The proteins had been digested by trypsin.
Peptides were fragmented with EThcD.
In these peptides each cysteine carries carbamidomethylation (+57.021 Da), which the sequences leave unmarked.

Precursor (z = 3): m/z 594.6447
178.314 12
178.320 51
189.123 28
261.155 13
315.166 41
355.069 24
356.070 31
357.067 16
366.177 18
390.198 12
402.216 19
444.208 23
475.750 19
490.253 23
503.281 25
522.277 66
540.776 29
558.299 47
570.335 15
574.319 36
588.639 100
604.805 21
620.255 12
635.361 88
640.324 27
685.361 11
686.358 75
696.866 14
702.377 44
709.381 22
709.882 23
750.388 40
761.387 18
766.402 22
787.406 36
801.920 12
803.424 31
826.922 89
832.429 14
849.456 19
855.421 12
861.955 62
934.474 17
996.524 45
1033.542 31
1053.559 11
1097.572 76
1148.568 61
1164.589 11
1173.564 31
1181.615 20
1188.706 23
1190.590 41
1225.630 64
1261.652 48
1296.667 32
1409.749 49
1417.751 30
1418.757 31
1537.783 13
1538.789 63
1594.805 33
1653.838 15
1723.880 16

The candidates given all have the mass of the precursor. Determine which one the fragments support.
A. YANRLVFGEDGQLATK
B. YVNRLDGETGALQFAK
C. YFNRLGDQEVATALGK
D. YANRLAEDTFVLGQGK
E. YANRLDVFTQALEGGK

The answer is E. Matched fragment ions of the b, y, c and z series: 11 for A, 3 for B, 2 for C, 11 for D and 39 for E.

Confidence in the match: near certain, 99%
Interpreted peaks: {"z2+H": 189.123, "y3": 261.155, "c3": 366.177, "y4": 390.198, "y8++": 402.216, "y9++": 475.750, "b8++": 490.253, "y5": 503.281, "c4": 522.277, "b9++": 540.776, "z6": 558.299, "y6": 574.319, "precursor-H2O+++": 588.639, "b10++": 604.805, "c5": 635.361, "b11++": 640.324, "z7": 686.358, "b12++": 696.866, "y7": 702.377, "z13++": 709.381, "z13++ M+1": 709.882, "c6": 750.388, "b13++": 761.387, "z14++": 766.402, "z8": 787.406, "z15++": 801.920, "y8": 803.424, "c15++": 826.922, "b7": 832.429, "c7": 849.456, "z9": 934.474, "c8": 996.524, "z10": 1033.542, "c9": 1097.572, "z11": 1148.568, "y11": 1164.589, "b10-H2O": 1190.590, "c10": 1225.630, "z12": 1261.652, "c11": 1296.667, "c12": 1409.749, "z13": 1417.751, "z13+H": 1418.757, "c13-H": 1537.783, "c13": 1538.789, "c14-H": 1594.805}